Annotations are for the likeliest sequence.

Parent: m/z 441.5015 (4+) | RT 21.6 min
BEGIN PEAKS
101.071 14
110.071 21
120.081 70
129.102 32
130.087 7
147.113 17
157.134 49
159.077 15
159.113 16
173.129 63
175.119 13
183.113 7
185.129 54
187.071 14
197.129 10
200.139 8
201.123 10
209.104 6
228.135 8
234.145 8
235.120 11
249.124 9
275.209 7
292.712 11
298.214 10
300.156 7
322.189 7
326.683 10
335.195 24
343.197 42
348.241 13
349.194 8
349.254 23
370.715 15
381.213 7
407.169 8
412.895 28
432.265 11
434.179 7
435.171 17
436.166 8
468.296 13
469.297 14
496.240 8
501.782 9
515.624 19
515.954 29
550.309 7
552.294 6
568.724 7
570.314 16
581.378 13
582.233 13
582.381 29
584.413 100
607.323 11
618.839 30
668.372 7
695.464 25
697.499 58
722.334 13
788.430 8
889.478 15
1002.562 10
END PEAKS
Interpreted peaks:
175.119 → y1 +R
432.265 → y3 +KE
788.430 → y6 +NEI
889.478 → y7 +T
1002.562 → y8 +I
501.782 → y8++
570.314 → y9++ +H
618.839 → y10++ +P
412.895 → y10+++
668.372 → y11++ +V
201.123 → b2 +TV
381.213 → b7++
183.113 → b2-H2O
173.129 → a2
101.071 → imm. Q
110.071 → imm. H
Assignment: TVQVVPHITNEIKER
ID confidence: 99%
Mods: none
Formula: C77H131N23O24
Precursor error: +1.8 ppm
Matched intensity: 23%
Bonds covered: 9 of 14
Protein: CTP synthase (pyrG, F0RH17)
Position in protein: 113-127
Organism: Cellulophaga lytica
Observed mass: 1761.977 Da
Stretches of unproven order: T1-V2, Q3-V4, N10-I12, K13-E14

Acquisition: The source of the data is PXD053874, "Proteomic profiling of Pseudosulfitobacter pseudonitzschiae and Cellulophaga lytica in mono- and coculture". The study's record names Cellulophaga lytica and Pseudosulfitobacter pseudonitzschiae. Recorded for this sample: material: cells from agar colonies; medium: RMAR agar (1.2% agar). Enzyme used for proteolysis: trypsin. The mass spectrometer used was Orbitrap Exploris 480, with HCD as the fragmentation method.